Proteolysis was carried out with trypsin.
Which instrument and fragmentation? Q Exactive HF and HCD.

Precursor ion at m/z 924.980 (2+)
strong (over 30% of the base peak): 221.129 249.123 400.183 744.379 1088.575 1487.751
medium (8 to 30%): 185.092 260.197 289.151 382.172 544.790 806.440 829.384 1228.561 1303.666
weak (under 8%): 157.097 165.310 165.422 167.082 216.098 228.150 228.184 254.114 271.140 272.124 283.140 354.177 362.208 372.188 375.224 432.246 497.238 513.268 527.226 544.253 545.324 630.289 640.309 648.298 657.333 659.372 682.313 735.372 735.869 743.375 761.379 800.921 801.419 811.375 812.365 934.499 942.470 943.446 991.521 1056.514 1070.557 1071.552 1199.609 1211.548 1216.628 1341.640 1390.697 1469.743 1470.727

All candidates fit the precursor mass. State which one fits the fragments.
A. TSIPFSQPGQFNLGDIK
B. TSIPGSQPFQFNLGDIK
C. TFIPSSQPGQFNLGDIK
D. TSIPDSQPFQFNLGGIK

Choice C (TFIPSSQPGQFNLGDIK). Matched fragment ions of the b and y series: 13 for A, 7 for B, 19 for C and 1 for D.

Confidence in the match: 0.99
Peak identities: 157.10 -> int. PS-CO, 167.08 -> int. PS-H2O, 185.09 -> int. PS, 216.10 -> int. SQ, 221.13 -> a2, 249.12 -> b2, 254.11 -> int. PSS-H2O, 260.20 -> y2, 272.12 -> int. PSS, 283.14 -> int. QPG, 362.21 -> b3, 375.22 -> y3, 400.18 -> int. PSSQ, 432.25 -> y4, 497.24 -> int. PSSQP, 544.25 -> int. PGQFN, 544.79 -> y10 2+, 545.32 -> y5, 657.33 -> int. PGQFNL, 659.37 -> y6, 735.37 -> y14-H2O 2+, 735.87 -> y14-NH3 2+, 743.38 -> b7-H2O, 744.38 -> y14 2+, 761.38 -> b7, 800.92 -> y15 2+, 801.42 -> y15 2+ isotope, 806.44 -> y7, 934.50 -> y8, 991.52 -> y9, 1070.56 -> y10-H2O, 1071.55 -> y10-NH3, 1088.58 -> y10, 1199.61 -> y11-NH3, 1216.63 -> y11, 1303.67 -> y12, 1390.70 -> y13, 1469.74 -> y14-H2O, 1470.73 -> y14-NH3, 1487.75 -> y14